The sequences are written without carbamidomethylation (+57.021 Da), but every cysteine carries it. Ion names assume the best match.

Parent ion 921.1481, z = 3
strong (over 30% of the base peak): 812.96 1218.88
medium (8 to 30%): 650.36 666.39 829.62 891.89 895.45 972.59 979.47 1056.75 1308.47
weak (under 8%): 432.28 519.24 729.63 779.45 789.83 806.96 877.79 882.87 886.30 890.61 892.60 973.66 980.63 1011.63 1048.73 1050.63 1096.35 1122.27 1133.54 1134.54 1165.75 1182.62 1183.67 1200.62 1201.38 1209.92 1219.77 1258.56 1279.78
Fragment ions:
432.28,y_4+
519.24,y_5+ +S
666.39,y_6+ +F
779.45,y_7+ +L
979.47,y_9+ +AE
1050.63,y_10+ +A
1279.78,y_12+ +TQ
895.45,y_18++
1056.75,y_22++
1134.54,y_23++ +R
1218.88,y_25++ +PA
812.96,y_25+++
650.36,b_6+
972.59,b_10+
1183.67,b_13+ +PGG
891.89,b_19++
1048.73,b_22++ +AEL
1122.27,b_23++ +F
1258.56,b_26++ +SGE
1308.47,b_27++ +V
973.66,b_10+ 13C
980.63,y_9+ 13C
Best hit: [+27.9949]-TPVPARPPGAPGGPTTTQAAELFSGEVK
Confidence in the match: 80%
Precursor neutral mass: 2760.422 Da

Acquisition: Sample conditions: organism: Myxococcus xanthus; strain: DK1622; material: cell envelope. The digest was prepared with trypsin. Fragmentation was carried out by CID, with LTQ Orbitrap Elite as the instrument. Fragment m/z values are accurate only to about 0.5.